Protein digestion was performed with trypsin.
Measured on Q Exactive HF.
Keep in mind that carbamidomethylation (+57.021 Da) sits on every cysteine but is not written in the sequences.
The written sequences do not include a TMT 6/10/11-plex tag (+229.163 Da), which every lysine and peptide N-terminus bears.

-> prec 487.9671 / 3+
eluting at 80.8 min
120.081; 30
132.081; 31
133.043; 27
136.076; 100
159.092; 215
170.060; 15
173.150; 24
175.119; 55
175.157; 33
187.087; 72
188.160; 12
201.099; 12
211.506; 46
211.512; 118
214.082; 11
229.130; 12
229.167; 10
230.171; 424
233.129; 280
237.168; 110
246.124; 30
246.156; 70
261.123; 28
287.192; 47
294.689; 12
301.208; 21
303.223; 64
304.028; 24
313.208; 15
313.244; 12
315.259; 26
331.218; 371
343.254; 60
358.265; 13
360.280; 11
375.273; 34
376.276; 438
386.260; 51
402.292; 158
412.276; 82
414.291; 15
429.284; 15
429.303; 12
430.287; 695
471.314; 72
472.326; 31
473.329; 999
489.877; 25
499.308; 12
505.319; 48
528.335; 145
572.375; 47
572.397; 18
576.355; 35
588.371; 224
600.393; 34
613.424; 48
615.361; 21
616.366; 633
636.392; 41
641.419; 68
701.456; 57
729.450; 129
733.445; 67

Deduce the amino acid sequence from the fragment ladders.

With a charge of 3+, the precursor at m/z 487.9671 amounts to 1460.879 Da as a neutral molecule.

y ions: C-terminus first, starting mass water plus a proton (19.018):
y1 376.276: +357.258 = K(+229.16)
y2 473.329: +97.053 = P
y3 636.392: +163.063 = Y
y4 733.445: +97.053 = P
From the end of the y ladder to the whole peptide (MH+): 728.44 = an unresolved gap

Starting from a proton (1.007), the b series reads from the N-terminus:
b1 331.218: +330.211 = T with the terminal +229.16
b2 430.287: +99.069 = V
b3 616.366: +186.079 = W
b4 729.450: +113.084 = L/I

Matched to TVWIPYPK, 1460.880 Da calc. The masses do not tell L from I, so that choice is not read from the ladders.

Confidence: near certain
Labelled peaks: 376.276 is y1; 473.329 is y2; 237.168 is y2++; 636.392 is y3; 733.445 is y4; 331.218 is b1; 430.287 is b2; 616.366 is b3; 729.450 is b4; 358.265 is y1-H2O; 412.276 is b2-H2O; 303.223 is a1; 402.292 is a2; 588.371 is a3; 701.456 is a4; 233.129 is int PY-CO; 261.123 is int PY; 136.076 is imm. Y; 159.092 is imm. W; 230.171 is tag ion